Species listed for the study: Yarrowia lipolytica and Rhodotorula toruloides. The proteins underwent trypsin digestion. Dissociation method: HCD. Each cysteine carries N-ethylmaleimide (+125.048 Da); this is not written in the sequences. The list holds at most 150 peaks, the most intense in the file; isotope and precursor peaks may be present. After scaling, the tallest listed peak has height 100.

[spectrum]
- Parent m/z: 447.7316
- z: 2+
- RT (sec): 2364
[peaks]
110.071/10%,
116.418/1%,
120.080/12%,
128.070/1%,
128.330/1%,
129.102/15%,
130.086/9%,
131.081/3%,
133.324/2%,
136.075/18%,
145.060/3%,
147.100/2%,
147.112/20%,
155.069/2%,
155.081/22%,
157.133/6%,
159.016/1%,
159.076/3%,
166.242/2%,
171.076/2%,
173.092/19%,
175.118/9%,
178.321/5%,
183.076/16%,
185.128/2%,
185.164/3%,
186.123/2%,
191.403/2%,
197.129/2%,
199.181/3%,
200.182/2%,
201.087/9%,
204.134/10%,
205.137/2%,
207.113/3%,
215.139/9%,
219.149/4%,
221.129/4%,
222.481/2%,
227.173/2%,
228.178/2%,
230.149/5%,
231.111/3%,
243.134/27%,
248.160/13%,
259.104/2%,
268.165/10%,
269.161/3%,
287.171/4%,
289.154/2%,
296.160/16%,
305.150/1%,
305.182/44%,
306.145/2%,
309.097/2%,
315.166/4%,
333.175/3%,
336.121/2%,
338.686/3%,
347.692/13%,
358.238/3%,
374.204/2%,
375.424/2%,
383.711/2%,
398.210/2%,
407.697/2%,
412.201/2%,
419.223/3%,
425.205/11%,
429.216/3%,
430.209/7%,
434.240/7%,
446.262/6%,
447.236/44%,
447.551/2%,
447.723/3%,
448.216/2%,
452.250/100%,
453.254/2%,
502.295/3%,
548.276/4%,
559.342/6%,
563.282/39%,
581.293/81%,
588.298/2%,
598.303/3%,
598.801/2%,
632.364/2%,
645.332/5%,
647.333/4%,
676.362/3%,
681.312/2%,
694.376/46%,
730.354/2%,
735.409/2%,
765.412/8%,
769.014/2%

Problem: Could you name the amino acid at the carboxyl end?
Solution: K = lysine.

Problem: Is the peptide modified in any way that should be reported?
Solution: None to report.

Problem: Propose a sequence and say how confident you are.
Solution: EALEFGTK (confidence 99%)

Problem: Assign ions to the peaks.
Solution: 147.112 = y1, 248.160 = y2, 305.182 = y3, 452.250 = y4, 581.293 = y5, 694.376 = y6, 347.692 = y6^2, 765.412 = y7, 201.087 = b2, 129.102 = y1-H2O, 130.086 = y1-NH3, 230.149 = y2-H2O, 287.171 = y3-H2O, 434.240 = y4-H2O, 563.282 = y5-H2O, 676.362 = y6-H2O, 338.686 = y6-H2O^2, 374.204 = y7-H2O^2, 183.076 = b2-H2O, 296.160 = b3-H2O, 425.205 = b4-H2O, 173.092 = a2, 131.081 = int(GT-CO), 157.133 = int(AL-CO), 159.076 = int(GT), 185.128 = int(AL), 215.139 = int(LE-CO), 243.134 = int(LE), 306.145 = int(FGT), 120.080 = imm F, 453.254 = y4 13C

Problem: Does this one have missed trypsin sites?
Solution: Count: 0.

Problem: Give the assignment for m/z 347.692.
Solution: The identity of the m/z 347.692 peak is y6^2: the last 6 residues (LEFGTK), charge 2+.